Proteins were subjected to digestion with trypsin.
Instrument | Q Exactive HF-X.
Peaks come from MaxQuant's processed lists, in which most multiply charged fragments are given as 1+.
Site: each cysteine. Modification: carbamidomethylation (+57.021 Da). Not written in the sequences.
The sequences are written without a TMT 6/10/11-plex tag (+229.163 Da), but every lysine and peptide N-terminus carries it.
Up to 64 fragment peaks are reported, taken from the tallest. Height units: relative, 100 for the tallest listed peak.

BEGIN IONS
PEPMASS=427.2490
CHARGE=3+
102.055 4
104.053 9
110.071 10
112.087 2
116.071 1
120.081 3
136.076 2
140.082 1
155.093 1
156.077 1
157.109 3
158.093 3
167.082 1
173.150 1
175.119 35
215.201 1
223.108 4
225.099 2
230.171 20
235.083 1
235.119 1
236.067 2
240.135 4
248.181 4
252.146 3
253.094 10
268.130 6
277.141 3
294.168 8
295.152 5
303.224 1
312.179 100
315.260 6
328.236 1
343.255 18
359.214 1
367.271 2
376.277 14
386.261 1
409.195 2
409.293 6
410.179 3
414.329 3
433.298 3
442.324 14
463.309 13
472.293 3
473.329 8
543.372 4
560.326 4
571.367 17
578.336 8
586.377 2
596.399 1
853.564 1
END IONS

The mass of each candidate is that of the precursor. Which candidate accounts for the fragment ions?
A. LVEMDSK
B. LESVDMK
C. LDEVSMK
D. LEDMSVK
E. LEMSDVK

The answer is LVEMDSK, option A. Looking at matched b and y ions, we get 6 for A, 3 for B, 2 for C, 3 for D and 3 for E.

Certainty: 99%
Explained peaks: 102.055 = E immonium, 104.053 = M immonium, 230.171 = cleaved tag, 315.260 = a1+, 343.255 = b1+, 376.277 = y1+, 414.329 = a2+, 442.324 = b2+, 463.309 = y2+, 543.372 = a3+, 560.326 = y3-H2O+, 571.367 = b3+, 578.336 = y3+